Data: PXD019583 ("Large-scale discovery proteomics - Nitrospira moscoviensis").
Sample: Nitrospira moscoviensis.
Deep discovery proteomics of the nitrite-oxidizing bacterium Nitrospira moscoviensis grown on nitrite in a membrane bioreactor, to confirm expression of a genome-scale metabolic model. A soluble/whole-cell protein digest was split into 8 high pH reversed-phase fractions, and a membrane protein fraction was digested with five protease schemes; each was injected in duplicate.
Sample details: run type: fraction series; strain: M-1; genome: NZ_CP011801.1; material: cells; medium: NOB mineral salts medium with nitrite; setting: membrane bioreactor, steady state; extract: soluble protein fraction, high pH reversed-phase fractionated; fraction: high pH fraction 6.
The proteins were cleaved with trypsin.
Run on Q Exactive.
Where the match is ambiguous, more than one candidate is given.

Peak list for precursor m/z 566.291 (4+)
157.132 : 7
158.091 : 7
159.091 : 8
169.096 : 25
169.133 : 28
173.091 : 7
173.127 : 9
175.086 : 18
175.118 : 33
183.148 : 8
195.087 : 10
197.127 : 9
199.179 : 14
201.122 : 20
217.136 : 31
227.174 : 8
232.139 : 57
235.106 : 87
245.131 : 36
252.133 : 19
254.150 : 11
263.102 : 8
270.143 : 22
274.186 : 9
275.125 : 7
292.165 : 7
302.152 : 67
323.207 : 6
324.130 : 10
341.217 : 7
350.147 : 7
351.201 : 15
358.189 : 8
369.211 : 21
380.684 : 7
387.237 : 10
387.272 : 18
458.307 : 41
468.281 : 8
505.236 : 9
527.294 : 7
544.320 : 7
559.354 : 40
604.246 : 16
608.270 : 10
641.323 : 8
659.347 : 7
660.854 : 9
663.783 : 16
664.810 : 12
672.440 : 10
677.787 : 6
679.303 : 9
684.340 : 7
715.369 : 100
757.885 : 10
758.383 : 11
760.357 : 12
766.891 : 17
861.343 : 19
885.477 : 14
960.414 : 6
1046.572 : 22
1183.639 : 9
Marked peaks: 158.09: y1-NH3, 175.12: y1, 235.11: a2, 252.13: internal PAT-H2O, 263.10: b2, 270.14: internal PAT, 274.19: y2, 350.15: internal PDH, 369.21: internal PATV, 387.27: y3, 458.31: y4, 468.28: internal PATVV, 559.35: y5, 660.85: y12^2, 672.44: y6, 757.89: y14-H2O^2, 758.38: y14-NH3^2, 766.89: y14^2, 1046.57: y10, 1183.64: y11
Possible peptides:
1) DFPATVVPDHHSTADITALVR (near certain)
Modified residues: none | Calculated mass: 2261.1440 Da | Cleavages seen: 11 of 20 | From protein: Putative Heavy metal efflux system, membrane fusion protein (NITMOv2_2615, A0A0K2GDK0) | Protein positions: 115-135 | Precursor neutral mass: 2261.135 Da